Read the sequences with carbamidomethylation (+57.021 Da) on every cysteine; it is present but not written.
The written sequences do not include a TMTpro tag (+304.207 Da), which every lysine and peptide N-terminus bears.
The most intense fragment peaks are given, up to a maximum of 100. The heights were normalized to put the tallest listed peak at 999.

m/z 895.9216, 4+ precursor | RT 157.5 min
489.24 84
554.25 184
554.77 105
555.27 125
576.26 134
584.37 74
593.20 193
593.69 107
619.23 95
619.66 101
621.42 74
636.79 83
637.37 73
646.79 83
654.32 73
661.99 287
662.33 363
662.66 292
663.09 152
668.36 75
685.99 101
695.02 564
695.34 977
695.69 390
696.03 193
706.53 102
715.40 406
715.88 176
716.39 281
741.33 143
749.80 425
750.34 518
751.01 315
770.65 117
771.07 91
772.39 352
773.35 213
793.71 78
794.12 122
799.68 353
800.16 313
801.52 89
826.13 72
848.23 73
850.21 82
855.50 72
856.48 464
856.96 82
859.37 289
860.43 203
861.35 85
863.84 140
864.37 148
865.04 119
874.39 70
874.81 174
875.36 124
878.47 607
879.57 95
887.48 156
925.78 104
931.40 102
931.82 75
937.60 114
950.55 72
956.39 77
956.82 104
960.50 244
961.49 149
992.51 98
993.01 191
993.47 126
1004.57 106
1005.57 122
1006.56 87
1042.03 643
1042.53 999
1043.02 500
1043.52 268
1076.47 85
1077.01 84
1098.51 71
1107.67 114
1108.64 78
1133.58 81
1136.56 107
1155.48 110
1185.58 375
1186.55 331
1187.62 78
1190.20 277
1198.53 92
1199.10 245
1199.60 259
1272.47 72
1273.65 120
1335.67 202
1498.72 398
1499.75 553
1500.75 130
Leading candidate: RSSEEVDGQHPAQEEVPESPQTSGPEAENR
Confidence in the match: near certain, 99%
Could also be: nothing close
Error: -1.7 ppm
Cleavages seen: 11 of 29
Protein: CapZ-interacting protein (RCSD1, Q6JBY9)
Protein positions: 266-295
Protein's organism: Homo sapiens
Residues the ladder does not order: R1-D7, G8-H10, P11-E15, P17-E18, P20-Q21, P25-E26, A27-R30
Annotated peaks:
y4	489.24
y12 2+	636.79
b15 3+	662.33
b16 3+	695.34
y6	715.40
y14 2+	749.80
y7	772.39
y7 isotope	773.35
y8	859.37
y8 isotope	860.43
y9	960.50
y9 isotope	961.49
b16 2+	1042.03
y20 2+	1076.47
b7	1107.67
b7 isotope	1108.64
y11	1185.58
y11 isotope	1186.55
b19 2+	1198.53
y12	1272.47
y14	1498.72

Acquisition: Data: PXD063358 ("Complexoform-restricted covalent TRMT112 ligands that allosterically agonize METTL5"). The biological material was derived from Homo sapiens. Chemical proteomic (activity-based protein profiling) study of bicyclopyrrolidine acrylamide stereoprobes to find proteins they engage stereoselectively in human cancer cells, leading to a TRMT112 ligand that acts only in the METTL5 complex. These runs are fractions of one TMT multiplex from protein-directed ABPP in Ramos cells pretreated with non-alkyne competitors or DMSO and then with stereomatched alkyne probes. Ramos cells treated with competitors (50 µM, 3 h) then alkyne probes (10 µM, 1 h); lysate click-conjugated to biotin-azide, streptavidin-enriched, on-bead trypsin digest, TMT labelled, fractionated; C18 nanoLC, Orbitrap MS3-based TMT quantification. The proteins underwent trypsin digestion. Ion dissociation was performed by CID. Low-resolution MS/MS; allow 0.5 m/z on fragment masses.